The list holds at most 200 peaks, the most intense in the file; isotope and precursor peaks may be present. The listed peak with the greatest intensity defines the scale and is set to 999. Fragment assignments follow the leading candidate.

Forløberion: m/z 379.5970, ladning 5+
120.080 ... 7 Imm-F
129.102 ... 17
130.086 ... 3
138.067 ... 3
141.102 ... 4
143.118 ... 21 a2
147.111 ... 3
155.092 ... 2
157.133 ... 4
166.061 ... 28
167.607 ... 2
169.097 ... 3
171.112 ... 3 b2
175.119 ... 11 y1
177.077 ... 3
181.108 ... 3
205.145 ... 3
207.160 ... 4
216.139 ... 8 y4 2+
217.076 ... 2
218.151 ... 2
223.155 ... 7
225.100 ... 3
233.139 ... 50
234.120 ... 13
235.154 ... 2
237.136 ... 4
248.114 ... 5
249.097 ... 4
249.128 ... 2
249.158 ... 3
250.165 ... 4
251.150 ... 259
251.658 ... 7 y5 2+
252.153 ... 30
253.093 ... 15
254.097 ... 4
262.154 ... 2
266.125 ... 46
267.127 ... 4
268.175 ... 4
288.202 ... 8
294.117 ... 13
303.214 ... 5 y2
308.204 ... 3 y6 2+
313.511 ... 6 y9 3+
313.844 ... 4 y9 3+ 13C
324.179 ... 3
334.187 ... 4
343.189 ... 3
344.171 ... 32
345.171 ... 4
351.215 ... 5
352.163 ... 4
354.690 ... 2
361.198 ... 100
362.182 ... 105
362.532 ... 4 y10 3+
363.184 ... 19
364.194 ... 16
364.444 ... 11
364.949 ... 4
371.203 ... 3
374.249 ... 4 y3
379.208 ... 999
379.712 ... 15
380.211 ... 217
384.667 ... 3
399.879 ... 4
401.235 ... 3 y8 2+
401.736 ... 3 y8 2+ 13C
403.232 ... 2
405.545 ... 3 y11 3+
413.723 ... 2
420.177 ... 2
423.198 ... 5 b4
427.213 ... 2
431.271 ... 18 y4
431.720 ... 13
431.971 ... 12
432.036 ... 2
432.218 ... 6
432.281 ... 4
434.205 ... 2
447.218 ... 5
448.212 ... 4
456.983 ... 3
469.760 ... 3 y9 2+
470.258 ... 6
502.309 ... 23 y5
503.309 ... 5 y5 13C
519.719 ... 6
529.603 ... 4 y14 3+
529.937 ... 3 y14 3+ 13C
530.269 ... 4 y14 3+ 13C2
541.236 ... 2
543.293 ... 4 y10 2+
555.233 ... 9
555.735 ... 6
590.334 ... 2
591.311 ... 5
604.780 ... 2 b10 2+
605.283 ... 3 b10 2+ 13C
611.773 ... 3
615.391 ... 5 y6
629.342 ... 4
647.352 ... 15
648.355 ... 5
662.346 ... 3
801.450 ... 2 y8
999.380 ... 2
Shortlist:
  AVHDEKEFHDALAGAKR (0.90)
Modifications: none
Calculated mass: 1892.9493 Da
Precursor error: -0.4 ppm
Bond coverage: 14 of 16
Source protein: Biotin carboxylase (lpg1829, Q5ZUG9)
Position in protein: 193-209
Measured neutral mass: 1892.949 Da
Residues the ladder does not order: A1-V2, E5-K6

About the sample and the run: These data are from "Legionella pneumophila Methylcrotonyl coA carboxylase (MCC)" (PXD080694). The study's record names Legionella pneumophila subsp. pneumophila and Legionella pneumophila subsp. pneumophila str. Philadelphia 1. Recorded for this sample: strain: Philadelphia 1 (ATCC 33152); extract: StrepXT affinity purification, SDS-PAGE gel band. Peptides were generated by digestion with trypsin. The instrument used was Orbitrap Exploris 240.